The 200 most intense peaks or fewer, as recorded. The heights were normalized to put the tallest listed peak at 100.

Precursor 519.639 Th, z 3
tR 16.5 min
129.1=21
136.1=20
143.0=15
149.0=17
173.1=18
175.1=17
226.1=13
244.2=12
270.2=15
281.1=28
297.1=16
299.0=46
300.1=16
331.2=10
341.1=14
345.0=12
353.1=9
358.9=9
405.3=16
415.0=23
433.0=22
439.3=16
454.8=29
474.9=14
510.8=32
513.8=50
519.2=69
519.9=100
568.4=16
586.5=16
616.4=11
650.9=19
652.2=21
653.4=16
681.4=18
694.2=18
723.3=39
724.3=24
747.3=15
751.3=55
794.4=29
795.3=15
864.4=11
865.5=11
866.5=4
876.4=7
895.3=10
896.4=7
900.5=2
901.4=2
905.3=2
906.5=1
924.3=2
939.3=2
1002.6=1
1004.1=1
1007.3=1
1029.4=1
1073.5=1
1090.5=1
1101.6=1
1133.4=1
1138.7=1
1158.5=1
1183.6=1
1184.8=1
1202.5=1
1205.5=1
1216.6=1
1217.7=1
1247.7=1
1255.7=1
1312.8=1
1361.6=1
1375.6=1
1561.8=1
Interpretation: LRNIAIIAHVDHGK (probable)
Mods: none; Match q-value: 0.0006; Measured neutral mass: 1555.895 Da
Interpreted peaks:
129.1  y1-H2O
136.1  b2++
270.2  b2
341.1  y3
433.0  b8++
513.8  parent-H2O+++
568.4  b5
681.4  b6
794.4  b7
795.3  b7 iso1
865.5  b8
866.5  b8 iso1
876.4  y8
1002.6  b9

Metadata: The protease used was trypsin. Instrument: Orbitrap Fusion, HCD. Expect fragment mass errors of up to 0.5 m/z.